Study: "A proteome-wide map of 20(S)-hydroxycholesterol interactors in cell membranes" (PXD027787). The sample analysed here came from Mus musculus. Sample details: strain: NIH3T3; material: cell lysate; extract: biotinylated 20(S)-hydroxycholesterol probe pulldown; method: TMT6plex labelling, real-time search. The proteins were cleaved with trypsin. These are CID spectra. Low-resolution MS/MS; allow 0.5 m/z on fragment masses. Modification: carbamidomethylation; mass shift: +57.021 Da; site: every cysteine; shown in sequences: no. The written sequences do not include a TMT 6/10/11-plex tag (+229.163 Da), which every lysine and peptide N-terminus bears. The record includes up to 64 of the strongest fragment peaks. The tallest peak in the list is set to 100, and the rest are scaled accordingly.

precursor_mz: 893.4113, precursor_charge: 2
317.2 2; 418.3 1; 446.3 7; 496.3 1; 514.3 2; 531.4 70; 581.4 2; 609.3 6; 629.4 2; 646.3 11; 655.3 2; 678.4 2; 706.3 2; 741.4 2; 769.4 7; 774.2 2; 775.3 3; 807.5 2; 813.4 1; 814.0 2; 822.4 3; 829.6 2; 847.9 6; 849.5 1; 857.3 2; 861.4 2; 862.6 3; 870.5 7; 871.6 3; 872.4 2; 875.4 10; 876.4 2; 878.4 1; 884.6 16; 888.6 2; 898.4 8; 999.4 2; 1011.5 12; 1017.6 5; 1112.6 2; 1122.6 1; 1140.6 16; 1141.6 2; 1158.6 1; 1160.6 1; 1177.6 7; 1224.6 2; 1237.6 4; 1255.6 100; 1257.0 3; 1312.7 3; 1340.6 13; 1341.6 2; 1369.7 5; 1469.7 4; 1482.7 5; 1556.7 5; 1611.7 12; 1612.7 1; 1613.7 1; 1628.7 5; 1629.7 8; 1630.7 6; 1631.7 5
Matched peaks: [(317.2, "b1"), (418.3, "a2"), (446.3, "b2"), (514.3, "y5-NH3"), (531.4, "y5"), (581.4, "a3"), (609.3, "b3"), (646.3, "y6"), (741.4, "a4"), (769.4, "b4"), (775.3, "y7"), (884.6, "precursor-H2O^2"), (898.4, "b5"), (1011.5, "b6"), (1017.6, "y9"), (1122.6, "b7-H2O"), (1140.6, "b7"), (1141.6, "b7 iso1"), (1177.6, "y10"), (1237.6, "b8-H2O"), (1255.6, "b8"), (1312.7, "b9"), (1340.6, "y11"), (1369.7, "b10"), (1469.7, "y12"), (1482.7, "b11"), (1611.7, "b12"), (1612.7, "b12 iso1")]
Call: SEYCELEDGGLER
Est. probability: 99%
Elemental formula: C71[13C]4H117N18[15N]O29S | Protein match: Epoxide hydrolase (Ephx1, Q8K2W5) | Position in protein: 335-347 | Taxon: Mus musculus | Precursor neutral mass: 1784.808 Da | Residues the ladder does not order: none